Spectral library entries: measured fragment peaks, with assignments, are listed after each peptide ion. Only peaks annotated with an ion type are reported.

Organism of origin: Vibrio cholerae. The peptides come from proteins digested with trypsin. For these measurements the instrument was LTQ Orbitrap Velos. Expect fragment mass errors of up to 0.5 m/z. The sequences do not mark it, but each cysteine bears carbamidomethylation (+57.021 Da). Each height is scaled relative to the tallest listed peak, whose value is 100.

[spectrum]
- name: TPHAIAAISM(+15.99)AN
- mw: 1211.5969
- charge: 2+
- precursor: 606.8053
"m/z","rel. int.","label"
"351.0","14","y3"
"421.1","8","y4-NH3"
"438.1","63","y4"
"439.1","10","y4+i"
"520.2","16","b5"
"540.9","86","b11^2"
"551.1","23","y5"
"573.4","6","b6-H2O"
"591.2","28","b6"
"597.9","92","parent-H2O^2"
"622.1","9","y6"
"662.3","27","b7"
"663.2","10","b7+i"
"693.2","13","y7"
"775.3","100","b8"
"776.3","31","b8+i"
"862.3","13","b9"
"1009.5","18","b10"
"1010.4","7","b10+i"
"1080.5","10","b11"
Confidence in the match: almost certain

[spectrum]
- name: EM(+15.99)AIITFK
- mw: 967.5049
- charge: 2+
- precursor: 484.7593
"m/z","rel. int.","label"
"259.0","6","b2-H2O"
"294.1","6","y2"
"330.0","13","b3-H2O"
"395.2","50","y3"
"396.1","7","y3+i"
"443.1","71","b4-H2O"
"444.1","10","b4-H2O+i"
"475.8","12","parent-H2O^2"
"508.2","100","y4"
"509.2","19","y4+i"
"556.2","28","b5-H2O"
"557.2","4","b5-H2O+i"
"621.3","7","y5"
"622.4","1","y5+i"
"657.3","3","b6-H2O"
"692.4","14","y6"
"693.3","3","y6+i"
Confidence in the match: almost certain

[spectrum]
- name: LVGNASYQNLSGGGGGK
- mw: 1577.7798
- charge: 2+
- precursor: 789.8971
"m/z","rel. int.","label"
"375.1","5","y5"
"384.1","4","b4"
"427.1","5","a5"
"432.1","26","y6"
"438.1","11","b5-NH3"
"455.1","9","b5"
"519.1","59","y7"
"520.1","13","y7+i"
"524.1","5","b6-H2O"
"525.2","12","b6-NH3"
"632.2","14","y8"
"633.3","7","y8+i"
"655.4","9","y14^2"
"683.9","100","y15^2"
"687.1","6","b7-H2O"
"688.2","15","b7-NH3"
"746.2","41","y9"
"747.2","15","y9+i"
"816.3","10","b8-NH3"
"833.3","9","b8"
"857.2","8","y10-NH3"
"874.3","39","y10"
"875.3","15","y10+i"
"947.4","7","b9"
"1037.4","45","y11"
"1038.4","21","y11+i"
"1043.4","12","b10-NH3"
"1044.5","7","b10-NH3+i"
"1060.4","12","b10"
"1061.4","6","b10+i"
"1124.4","76","y12"
"1125.5","41","y12+i"
"1129.4","5","b11-H2O"
"1130.4","8","b11-NH3"
"1147.5","8","b11"
"1195.5","26","y13"
"1196.6","10","y13+i"
"1366.6","22","y15"
"1367.5","13","y15+i"
Confidence in the match: almost certain

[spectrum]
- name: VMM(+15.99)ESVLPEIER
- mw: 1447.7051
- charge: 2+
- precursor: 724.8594
"m/z","rel. int.","label"
"304.1","3","y2"
"378.0","2","b3"
"417.3","3","y3"
"507.1","6","b4"
"546.2","4","y4"
"576.1","5","b5-H2O"
"594.1","8","b5"
"609.9","32","y10^2"
"643.3","100","y5"
"644.2","25","y5+i"
"665.3","2","a6"
"675.3","30","y11^2 or b6-H2O"
"693.3","27","b6"
"694.3","9","b6+i"
"756.3","58","y6"
"757.3","19","y6+i"
"788.3","19","b7-H2O"
"789.4","5","b7-H2O+i"
"806.3","50","b7"
"807.3","16","b7+i"
"855.5","16","y7"
"856.4","5","y7+i"
"942.4","9","y8"
"943.4","7","y8+i"
"1032.4","3","b9"
"1033.3","2","b9+i"
"1071.5","10","y9"
"1072.5","4","y9+i"
"1145.4","3","b10"
"1218.5","3","y10"
"1274.5","2","b11"
Confidence in the match: almost certain

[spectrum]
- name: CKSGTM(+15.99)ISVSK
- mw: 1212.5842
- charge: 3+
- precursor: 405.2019
"m/z","rel. int.","label"
"234.1","7","y2"
"267.3","13","y5^2"
"289.1","5","b2"
"341.1","100","b6^2 or y6^2"
"420.2","77","y4"
"421.2","13","y4+i"
"432.2","11","b8-H2O^2"
"441.3","14","b8^2"
"463.5","20","y9^2"
"533.3","73","y5"
"680.3","6","y6"
"681.2","20","b6"
"682.1","6","b6+i"
Confidence in the match: almost certain